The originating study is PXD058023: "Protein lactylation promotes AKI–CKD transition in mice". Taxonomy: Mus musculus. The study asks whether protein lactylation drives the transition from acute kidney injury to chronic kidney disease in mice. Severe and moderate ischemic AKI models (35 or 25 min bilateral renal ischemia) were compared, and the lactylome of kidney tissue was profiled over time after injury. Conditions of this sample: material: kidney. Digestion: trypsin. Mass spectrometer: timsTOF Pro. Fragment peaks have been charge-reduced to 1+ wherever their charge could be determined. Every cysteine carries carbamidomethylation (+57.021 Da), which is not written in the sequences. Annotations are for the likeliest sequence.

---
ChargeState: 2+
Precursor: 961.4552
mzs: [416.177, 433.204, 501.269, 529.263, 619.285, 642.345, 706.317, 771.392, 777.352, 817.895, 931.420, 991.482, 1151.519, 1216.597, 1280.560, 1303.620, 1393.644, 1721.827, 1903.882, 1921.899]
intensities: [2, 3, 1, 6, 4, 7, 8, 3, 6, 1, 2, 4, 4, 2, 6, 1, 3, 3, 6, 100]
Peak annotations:
433.204  y3 +EER
619.285  y4 +W
706.317  y5 +S
777.352  y6 +A
991.482  y7 +K(hib)
1151.519  y8 +C
1280.560  y9 +E
1393.644  y10 +L
817.895  y12++ +QL
1721.827  y13 +S
416.177  b4
529.263  b5 +L
642.345  b6 +L
771.392  b7 +E
931.420  b8 +C
1216.597  b10 +K(hib)A
1303.620  b11 +S
501.269  a5
1921.899  p
Likeliest peptide: AESQLLECK(hib)ASWEER (probable)
Formula: C81H128N22O30S
Monoisotopic mass: 1920.8887 Da
Precursor error: +3.7 ppm
Backbone bonds with an ion: 11 of 14
Protein: Nucleoprotein TPR (Tpr, F6ZDS4)
Protein positions: 1194-1208
Protein's organism: Mus musculus
Precursor neutral mass: 1920.896 Da
Order not fixed by the main ion series: A1-E2, E13-R15